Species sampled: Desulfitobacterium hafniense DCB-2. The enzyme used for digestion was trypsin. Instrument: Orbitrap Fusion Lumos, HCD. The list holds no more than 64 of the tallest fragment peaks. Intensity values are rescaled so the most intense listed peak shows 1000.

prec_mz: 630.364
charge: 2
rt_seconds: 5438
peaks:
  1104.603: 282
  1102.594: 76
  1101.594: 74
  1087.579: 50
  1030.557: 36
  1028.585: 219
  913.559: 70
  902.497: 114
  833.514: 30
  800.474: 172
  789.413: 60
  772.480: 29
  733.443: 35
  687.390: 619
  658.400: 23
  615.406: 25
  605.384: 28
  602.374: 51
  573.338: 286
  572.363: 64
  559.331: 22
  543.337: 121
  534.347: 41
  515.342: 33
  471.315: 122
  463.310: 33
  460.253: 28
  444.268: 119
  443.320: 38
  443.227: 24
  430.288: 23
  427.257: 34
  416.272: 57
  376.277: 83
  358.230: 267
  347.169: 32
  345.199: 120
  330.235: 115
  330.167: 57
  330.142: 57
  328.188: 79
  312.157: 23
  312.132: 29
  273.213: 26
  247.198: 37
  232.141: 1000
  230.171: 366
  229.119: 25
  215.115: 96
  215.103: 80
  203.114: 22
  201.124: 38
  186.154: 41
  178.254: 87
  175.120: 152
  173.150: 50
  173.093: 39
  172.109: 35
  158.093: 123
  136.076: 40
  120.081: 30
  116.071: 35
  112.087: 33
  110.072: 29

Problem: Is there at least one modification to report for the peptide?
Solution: Yes - a TMT 6/10/11-plex tag on the N-terminus.

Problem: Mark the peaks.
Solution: 175.120 (y1), 232.141 (y2), 347.169 (y3), 460.253 (y4), 573.338 (y5), 789.413 (y7), 902.497 (y8), 358.230 (b1), 471.315 (b2), 572.363 (b3), 687.390 (b4), 800.474 (b5), 913.559 (b6), 1028.585 (b7), 158.093 (y1-NH3), 215.115 (y2-NH3), 330.142 (y3-NH3), 443.227 (y4-NH3), 330.235 (a1), 443.320 (a2), 772.480 (a5), 201.124 (int(DI-CO)), 229.119 (int(DI)), 312.157 (int(LTD-H2O)), 330.167 (int(LTD)), 112.087 (imm. R-NH3), 230.171 (cleaved tag)

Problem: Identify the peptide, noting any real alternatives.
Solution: (+229.16)-QLTDILDGR (prob. 99%)